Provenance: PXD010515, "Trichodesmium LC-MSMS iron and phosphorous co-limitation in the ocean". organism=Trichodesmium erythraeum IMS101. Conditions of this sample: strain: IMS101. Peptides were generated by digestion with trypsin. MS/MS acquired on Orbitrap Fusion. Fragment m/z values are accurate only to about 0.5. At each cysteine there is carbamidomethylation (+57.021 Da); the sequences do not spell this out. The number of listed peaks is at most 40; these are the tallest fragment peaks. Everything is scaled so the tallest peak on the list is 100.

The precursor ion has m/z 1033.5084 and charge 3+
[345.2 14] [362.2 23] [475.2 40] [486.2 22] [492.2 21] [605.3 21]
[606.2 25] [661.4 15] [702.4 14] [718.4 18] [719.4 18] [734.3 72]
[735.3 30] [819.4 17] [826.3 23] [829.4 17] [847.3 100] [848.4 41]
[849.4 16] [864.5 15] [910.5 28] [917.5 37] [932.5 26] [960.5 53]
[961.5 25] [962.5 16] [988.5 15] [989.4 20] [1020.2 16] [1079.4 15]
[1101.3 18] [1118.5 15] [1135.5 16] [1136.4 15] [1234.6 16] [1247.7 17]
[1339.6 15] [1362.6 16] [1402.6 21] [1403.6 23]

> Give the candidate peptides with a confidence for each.
[Gln->pyro-Glu]-QQDHLELIASENFTSPAVM[Oxidation]AAQGSVLTNK, almost certain, 99%

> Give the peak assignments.
345.2	y3-NH3
362.2	y3
475.2	y4
492.2	b4
605.3	b5
661.4	y6
702.4	y14²⁺
718.4	y7
734.3	b6
735.3	b6 isotope
819.4	a7
829.4	y8-NH3 or b7-H2O
847.3	b7
848.4	b7 isotope
917.5	y9
960.5	b8
961.5	b8 isotope
988.5	y10
1135.5	y11
1234.6	y12
1247.7	y24²⁺ or b11
1402.6	y14

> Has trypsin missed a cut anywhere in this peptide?
No site was missed.

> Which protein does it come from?
Serine hydroxymethyltransferase (glyA, Q111H1), residues 25 to 53.

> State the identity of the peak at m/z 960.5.
The ion b8 gives the peak at m/z 960.5; it corresponds to the first 8 residues (QQDHLELI), charge 1+.

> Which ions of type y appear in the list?
y3, y4, y6, y7, y9, y10, y11, y12 and y14.